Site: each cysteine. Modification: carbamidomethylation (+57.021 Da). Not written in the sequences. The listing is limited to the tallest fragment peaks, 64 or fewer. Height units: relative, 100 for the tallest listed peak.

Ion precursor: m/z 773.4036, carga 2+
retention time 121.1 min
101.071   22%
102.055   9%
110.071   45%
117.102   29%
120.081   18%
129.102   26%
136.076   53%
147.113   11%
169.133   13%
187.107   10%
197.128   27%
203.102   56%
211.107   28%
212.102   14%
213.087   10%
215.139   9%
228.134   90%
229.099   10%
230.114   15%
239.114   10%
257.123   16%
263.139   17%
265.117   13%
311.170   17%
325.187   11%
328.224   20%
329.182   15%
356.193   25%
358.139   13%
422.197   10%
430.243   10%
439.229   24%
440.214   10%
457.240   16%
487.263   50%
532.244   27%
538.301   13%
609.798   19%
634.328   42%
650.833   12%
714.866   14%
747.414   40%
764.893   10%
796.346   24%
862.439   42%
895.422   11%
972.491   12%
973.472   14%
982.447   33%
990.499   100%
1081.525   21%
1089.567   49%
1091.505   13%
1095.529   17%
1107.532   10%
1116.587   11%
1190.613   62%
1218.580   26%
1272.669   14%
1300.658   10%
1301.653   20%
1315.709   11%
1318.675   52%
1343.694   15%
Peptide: VQQTVQDLFGRAPS (very high, 99%)
Formula: C67H108N20O22 | Theoretical neutral mass: 1544.7947 Da | Matched intensity: 63% | Cleavages seen: 11 of 13 | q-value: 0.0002 | Protein's organism: Homo sapiens | Precursor neutral mass: 1544.793 Da | Specificity: one end was not made by the enzyme
Fragment annotation: 203.102 [y2+]; 430.243 [y4+]; 487.263 [y5+]; 634.328 [y6+]; 747.414 [y7+]; 862.439 [y8+]; 990.499 [y9+]; 1089.567 [y10+]; 1190.613 [y11+]; 1318.675 [y12+]; 228.134 [b2+]; 356.193 [b3+]; 457.240 [b4+]; 1272.669 [b11+]; 1343.694 [b12+]; 972.491 [y9-H2O+]; 973.472 [y9-NH3+]; 1300.658 [y12-H2O+]; 1301.653 [y12-NH3+]; 650.833 [y12-H2O++]; 714.866 [y13-H2O++]; 211.107 [b2-NH3+]; 439.229 [b4-H2O+]; 440.214 [b4-NH3+]; 538.301 [b5-H2O+]; 1315.709 [a12+]; 764.893 [prec-NH3++]; 212.102 [QT-H2O internal]; 230.114 [QT internal]; 257.123 [QQ internal]; 311.170 [QTV-H2O internal]; 329.182 [QTV internal]; 101.071 [Q immonium]; 120.081 [F immonium]

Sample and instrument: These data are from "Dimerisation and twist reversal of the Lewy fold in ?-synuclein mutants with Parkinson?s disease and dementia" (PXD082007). The analysed material came from Homo sapiens. Sample conditions: material: brain; extract: sarkosyl-insoluble fraction; method: label-free LC-MS/MS, Q Exactive Plus. Peptides were produced with trypsin as the protease. For these spectra the fragmentation method was HCD.